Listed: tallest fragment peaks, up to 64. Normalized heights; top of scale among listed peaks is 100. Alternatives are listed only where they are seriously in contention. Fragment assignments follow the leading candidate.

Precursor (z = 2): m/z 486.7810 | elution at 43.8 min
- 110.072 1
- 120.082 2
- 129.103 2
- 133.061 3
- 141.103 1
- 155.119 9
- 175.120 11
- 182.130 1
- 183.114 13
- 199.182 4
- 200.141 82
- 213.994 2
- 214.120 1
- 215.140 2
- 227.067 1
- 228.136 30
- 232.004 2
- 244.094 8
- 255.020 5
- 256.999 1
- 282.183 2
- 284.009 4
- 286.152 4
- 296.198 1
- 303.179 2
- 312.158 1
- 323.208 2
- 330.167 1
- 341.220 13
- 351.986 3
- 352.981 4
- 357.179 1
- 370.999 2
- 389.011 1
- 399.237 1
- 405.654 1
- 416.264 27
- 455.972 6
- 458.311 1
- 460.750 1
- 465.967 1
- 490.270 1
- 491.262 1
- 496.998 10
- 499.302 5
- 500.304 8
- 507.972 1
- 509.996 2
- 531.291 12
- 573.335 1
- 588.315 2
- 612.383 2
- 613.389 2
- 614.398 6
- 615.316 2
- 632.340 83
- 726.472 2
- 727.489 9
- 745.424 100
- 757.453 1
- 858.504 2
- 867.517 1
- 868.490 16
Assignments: 175.12 -> y1+ +R, 303.18 -> y2+ +Q, 416.26 -> y3+ +L, 531.29 -> y4+ +N(deam), 632.34 -> y5+ +T, 745.42 -> y6+ +I, 858.50 -> y7+ +L, 228.14 -> b2+ +NL, 341.22 -> b3+ +I, 286.15 -> y2-NH3+, 399.24 -> y3-NH3+, 615.32 -> y5-NH3+, 323.21 -> b3-H2O+, 200.14 -> a2+, 215.14 -> internal IT, 312.16 -> internal ITN(deam)-H2O, 330.17 -> internal ITN(deam), 357.18 -> internal N(deam)LQ
Proposed sequence: NLITN(deam)LQR
Posterior probability: 99%
Modifications: deamidation on N5; Molecular formula: C41H73N13O14; Theoretical neutral mass: 971.5400 Da; Precursor mass error: +7.7 ppm; Cleavages seen: 7 of 7; Source protein: Collectin-12 (COLEC12, Q5KU26); Residues: 218-225

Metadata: The sample analysed here came from Homo sapiens. Protease used: trypsin. Frag. method: HCD.